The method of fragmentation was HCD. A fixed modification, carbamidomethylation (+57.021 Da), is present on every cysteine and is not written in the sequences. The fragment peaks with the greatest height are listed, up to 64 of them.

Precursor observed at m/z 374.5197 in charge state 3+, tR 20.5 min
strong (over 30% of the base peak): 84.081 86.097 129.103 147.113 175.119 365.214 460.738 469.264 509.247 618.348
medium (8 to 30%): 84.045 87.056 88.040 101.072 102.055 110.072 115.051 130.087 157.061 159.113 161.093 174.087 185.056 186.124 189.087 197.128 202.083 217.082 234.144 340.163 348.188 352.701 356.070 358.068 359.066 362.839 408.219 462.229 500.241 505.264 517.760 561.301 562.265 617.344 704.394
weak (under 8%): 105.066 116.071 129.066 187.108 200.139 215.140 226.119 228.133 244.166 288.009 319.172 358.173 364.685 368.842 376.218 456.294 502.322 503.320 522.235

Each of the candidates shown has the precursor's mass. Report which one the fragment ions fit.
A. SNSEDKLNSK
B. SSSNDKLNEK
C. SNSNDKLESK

Candidate A.

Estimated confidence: firm, 99%
Assignments: 147.113 [y1]; 234.144 [y2]; 348.188 [y3]; 704.394 [y6]; 352.701 [y6²⁺]; 460.738 [y8²⁺]; 517.760 [y9²⁺]; 202.083 [b2]; 129.103 [y1-H2O]; 130.087 [y1-NH3]; 408.219 [y7-H2O²⁺]; 509.247 [y9-NH3²⁺]; 185.056 [b2-NH3]; 174.087 [a2]; 368.842 [prec-NH3³⁺]; 84.045 [imm. E-H2O]; 84.081 [imm. K-NH3]; 86.097 [imm. L/I]; 87.056 [imm. N]; 88.040 [imm. D]; 102.055 [imm. E]